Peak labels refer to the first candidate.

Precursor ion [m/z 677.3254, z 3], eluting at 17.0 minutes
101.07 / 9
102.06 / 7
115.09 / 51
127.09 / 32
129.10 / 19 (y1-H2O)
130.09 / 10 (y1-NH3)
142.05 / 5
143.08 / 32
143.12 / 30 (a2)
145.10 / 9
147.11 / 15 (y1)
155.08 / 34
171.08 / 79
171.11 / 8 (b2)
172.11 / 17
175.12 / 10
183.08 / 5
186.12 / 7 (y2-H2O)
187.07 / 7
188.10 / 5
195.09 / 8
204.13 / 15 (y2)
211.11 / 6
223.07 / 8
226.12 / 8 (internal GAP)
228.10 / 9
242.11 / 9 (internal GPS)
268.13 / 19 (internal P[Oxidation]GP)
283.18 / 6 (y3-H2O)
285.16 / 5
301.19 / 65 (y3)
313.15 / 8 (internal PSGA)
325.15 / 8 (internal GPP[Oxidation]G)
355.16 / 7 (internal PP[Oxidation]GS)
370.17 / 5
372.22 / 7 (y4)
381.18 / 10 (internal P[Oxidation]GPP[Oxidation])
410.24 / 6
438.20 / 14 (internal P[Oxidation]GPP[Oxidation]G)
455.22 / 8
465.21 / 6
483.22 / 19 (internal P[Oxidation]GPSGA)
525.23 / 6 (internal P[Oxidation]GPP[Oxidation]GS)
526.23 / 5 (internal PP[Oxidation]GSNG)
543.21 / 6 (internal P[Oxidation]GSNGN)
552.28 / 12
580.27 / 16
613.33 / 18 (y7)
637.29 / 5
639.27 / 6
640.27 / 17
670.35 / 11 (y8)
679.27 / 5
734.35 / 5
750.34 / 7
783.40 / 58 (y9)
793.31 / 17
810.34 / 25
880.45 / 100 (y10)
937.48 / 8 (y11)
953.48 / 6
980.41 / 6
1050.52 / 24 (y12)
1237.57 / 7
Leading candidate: GLP[Oxidation]GPP[Oxidation]GSNGNP[Oxidation]GPP[Oxidation]GPSGAPGK
Confidence in the match: 0.55
Other candidates: nothing close

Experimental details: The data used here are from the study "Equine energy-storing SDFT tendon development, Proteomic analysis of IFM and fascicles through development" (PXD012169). Sampled organism(s): Equus caballus. Experimental condition: material: superficial digital flexor tendon interfascicular matrix; time: 1-2 years. The peptides come from proteins digested with trypsin. The spectra were recorded on Q Exactive.